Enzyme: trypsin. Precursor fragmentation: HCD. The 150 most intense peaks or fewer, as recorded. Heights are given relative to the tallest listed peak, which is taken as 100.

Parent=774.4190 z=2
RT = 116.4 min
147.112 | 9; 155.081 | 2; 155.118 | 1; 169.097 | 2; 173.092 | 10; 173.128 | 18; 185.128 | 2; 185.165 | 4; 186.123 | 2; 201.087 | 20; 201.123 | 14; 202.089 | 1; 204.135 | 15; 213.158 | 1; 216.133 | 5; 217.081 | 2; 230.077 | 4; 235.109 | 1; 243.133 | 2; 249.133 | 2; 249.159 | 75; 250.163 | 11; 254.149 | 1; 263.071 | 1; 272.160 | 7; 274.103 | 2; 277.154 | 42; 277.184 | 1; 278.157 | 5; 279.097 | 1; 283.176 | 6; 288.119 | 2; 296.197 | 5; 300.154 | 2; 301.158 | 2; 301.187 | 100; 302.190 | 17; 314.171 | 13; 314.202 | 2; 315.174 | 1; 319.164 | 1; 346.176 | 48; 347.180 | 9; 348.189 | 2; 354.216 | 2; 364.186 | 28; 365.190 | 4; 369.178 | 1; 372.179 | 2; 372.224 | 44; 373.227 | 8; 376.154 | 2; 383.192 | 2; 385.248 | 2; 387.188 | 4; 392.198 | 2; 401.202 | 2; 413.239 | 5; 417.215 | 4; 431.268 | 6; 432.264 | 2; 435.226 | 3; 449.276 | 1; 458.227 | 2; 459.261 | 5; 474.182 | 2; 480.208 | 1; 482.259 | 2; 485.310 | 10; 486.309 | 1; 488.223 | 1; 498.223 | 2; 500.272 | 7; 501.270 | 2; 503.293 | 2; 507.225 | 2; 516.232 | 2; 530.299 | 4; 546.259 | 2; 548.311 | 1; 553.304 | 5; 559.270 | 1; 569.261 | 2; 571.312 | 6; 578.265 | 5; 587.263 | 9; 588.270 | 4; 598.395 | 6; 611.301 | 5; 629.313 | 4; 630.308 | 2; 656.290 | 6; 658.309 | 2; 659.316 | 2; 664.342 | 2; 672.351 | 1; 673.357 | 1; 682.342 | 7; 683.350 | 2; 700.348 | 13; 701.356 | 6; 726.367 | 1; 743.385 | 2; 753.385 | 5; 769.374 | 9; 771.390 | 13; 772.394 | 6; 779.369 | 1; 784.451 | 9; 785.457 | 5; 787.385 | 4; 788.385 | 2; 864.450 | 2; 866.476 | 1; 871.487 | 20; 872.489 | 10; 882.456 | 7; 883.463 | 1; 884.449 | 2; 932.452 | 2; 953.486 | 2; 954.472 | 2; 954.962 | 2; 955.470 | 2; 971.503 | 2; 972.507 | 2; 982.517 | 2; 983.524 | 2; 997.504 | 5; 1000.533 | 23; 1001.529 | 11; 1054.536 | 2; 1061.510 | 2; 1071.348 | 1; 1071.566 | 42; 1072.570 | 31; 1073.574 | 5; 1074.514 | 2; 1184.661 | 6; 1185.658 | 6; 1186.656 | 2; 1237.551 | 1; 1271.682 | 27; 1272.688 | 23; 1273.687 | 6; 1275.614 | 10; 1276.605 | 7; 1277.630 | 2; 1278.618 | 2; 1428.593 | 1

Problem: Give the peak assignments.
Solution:
147.11 → y1 +K
204.14 → y2 +G
301.19 → y3 +P
372.22 → y4 +A
485.31 → y5 +L
598.40 → y6 +L
784.45 → y8 +GE
871.49 → y9 +S
1000.53 → y10 +E
1071.57 → y11 +A
1184.66 → y12 +I
1271.68 → y13 +S
277.15 → b2 +YL
364.19 → b3 +S
548.31 → b5 +IA
186.12 → y2-H2O
283.18 → y3-H2O
354.22 → y4-H2O
982.52 → y10-H2O
1054.54 → y11-NH3
346.18 → b3-H2O
459.26 → b4-H2O
530.30 → b5-H2O
249.16 → a2
155.08 → internal PG
169.10 → internal AP
173.09 → internal AE-CO
173.13 → internal LS-CO
185.13 → internal IA
201.09 → internal AE
201.12 → internal LS
217.08 → internal ES
243.13 → internal EL
254.15 → internal SIA-H2O
272.16 → internal SIA
274.10 → internal ESG
288.12 → internal AES
300.15 → internal GEL
314.17 → internal IAE
387.19 → internal SGEL
401.20 → internal SIAE
413.24 → internal GELL
202.09 → internal AE iso1
250.16 → a2 iso1
278.16 → b2 iso1
302.19 → y3 iso1
315.17 → internal IAE iso1
347.18 → b3-H2O iso1
365.19 → b3 iso1
373.23 → y4 iso1
486.31 → y5 iso1
785.46 → y8 iso1
872.49 → y9 iso1
983.52 → y10-H2O iso1
1001.53 → y10 iso1
1072.57 → y11 iso1
1073.57 → y11 iso2
1185.66 → y12 iso1
1186.66 → y12 iso2
1272.69 → y13 iso1
1273.69 → y13 iso2

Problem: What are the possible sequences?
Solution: YLSIAESGELLAPGK - near certain

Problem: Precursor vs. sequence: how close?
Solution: Calc. m/z 774.4194, error -0.5 ppm.